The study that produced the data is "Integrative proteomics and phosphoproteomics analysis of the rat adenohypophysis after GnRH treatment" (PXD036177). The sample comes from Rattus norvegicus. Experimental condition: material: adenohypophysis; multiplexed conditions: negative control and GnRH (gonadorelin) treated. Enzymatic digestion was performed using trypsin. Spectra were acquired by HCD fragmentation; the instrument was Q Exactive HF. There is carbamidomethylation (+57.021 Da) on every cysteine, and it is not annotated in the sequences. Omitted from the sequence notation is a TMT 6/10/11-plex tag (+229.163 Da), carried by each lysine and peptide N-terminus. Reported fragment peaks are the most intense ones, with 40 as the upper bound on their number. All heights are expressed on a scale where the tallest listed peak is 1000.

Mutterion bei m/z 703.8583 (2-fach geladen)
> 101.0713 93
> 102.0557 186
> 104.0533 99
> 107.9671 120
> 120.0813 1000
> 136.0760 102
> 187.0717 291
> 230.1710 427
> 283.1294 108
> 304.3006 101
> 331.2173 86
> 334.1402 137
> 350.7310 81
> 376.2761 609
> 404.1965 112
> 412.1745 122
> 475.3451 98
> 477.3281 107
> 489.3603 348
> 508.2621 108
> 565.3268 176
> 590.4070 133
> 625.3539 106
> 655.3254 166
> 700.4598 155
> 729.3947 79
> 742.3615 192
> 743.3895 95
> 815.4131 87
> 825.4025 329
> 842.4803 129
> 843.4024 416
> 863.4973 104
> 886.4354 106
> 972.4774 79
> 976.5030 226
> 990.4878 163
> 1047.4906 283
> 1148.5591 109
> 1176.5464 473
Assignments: 508.2621 b2 +DY, 655.3254 b3 +F, 742.3615 b4 +S, 843.4024 b5 +T, 990.4878 b6 +F, 1047.4906 b7 +G, 1176.5464 b8 +E, 825.4025 b5-H2O, 972.4774 b6-H2O, 815.4131 a5, 187.0717 int(GE), 334.1402 int(FGE), 102.0557 immonium E, 120.0813 immonium F, 136.0760 immonium Y, 230.1710 whole tag
Potential peptides:
  DYFSTFGEVL	0.99
Formula: C64[13C]4H96N11[15N]O20
Mass error: +3.7 ppm
Explained intensity: 56%
Bond coverage: 7 of 9
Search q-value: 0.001
From protein: TAR DNA-binding protein 43 (Tardbp, A0A8I6GLU8)
Cleavage: one end was not made by the enzyme
Order not fixed by the main ion series: D1-Y2, V9-L10